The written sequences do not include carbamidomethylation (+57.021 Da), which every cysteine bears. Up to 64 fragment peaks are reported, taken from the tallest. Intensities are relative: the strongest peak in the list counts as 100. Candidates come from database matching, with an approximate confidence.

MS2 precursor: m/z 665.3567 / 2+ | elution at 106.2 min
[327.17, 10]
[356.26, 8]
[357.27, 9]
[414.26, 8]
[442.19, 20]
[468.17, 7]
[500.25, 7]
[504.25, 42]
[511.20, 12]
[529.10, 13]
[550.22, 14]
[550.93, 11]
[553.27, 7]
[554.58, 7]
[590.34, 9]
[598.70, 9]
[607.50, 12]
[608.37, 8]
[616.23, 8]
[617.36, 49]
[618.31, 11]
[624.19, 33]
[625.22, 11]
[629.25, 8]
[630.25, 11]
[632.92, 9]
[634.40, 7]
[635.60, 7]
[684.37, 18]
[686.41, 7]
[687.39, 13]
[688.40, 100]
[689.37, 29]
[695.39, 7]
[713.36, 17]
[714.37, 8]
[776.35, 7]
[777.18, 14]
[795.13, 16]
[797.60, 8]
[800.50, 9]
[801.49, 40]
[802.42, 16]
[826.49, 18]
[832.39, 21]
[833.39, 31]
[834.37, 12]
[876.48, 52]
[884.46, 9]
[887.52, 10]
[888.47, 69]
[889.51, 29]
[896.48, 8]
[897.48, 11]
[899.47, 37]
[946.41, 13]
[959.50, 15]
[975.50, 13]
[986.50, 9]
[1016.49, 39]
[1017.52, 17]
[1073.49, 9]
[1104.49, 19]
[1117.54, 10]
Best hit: DPTGASIALFTAR[Label:13C(6)15N(4)] (99%)
PTMs: a heavy SILAC label on R13; Share of listed intensity explained: 55%; Cleavages seen: 9 of 12; Protein match: Tyrosine-protein phosphatase non-receptor type 9 (PTPN9, P43378); Species: Homo sapiens; Neutral mass: 1328.699 Da; Order not shown by the fragments: D1-P2, T11-R13
Interpreted peaks: 357.27: y3, 504.25: y4, 617.36: y5, 688.40: y6, 801.49: y7, 888.47: y8, 959.50: y9, 1016.49: y10, 1117.54: y11, 442.19: b5, 529.10: b6, 713.36: b8, 826.49: b9, 511.20: b6-H2O, 624.19: b7-H2O, 695.39: b8-H2O, 414.26: a5, 618.31: y5 M+1, 625.22: b7-H2O M+1, 689.37: y6 M+1, 714.37: b8 M+1, 802.42: y7 M+1, 889.51: y8 M+1, 1017.52: y10 M+1

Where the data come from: Material from Homo sapiens was analysed. Sample conditions: strain: RPE-1; material: cell lysate; extract: GFP nanotrap immunoprecipitation; silac channels: GFP (light), GFP-SNX3 (medium), GFP-SNX12 (heavy). Protein cleavage by trypsin. Instrument used: LTQ Orbitrap Velos. Fragmentation used: CID. Expect fragment mass errors of up to 0.5 m/z.